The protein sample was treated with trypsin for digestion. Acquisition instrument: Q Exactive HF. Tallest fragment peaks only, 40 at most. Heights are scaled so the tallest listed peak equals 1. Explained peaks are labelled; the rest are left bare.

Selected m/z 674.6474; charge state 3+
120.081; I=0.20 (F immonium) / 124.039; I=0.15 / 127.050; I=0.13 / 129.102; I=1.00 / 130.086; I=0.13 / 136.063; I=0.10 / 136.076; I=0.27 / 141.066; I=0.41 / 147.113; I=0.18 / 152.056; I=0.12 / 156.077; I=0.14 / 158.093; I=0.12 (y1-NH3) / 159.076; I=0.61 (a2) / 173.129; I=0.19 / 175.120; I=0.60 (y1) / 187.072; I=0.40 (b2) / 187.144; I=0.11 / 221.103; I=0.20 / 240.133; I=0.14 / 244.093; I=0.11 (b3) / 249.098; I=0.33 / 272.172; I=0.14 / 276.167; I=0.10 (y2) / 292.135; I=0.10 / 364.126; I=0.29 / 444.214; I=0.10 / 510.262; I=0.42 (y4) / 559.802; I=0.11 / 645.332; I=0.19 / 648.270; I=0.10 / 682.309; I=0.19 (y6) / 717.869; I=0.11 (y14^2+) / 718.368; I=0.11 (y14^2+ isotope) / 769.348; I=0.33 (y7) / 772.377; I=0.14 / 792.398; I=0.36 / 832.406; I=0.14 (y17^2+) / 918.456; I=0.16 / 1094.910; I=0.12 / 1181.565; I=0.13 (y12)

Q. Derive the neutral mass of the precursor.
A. 2020.920 Da, obtained as 3 × (m/z − 1.00728).

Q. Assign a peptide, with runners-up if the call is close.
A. GEGDTGAPRAGGVQSGDSFTR
Conf.: near certain
Other possibilities: none close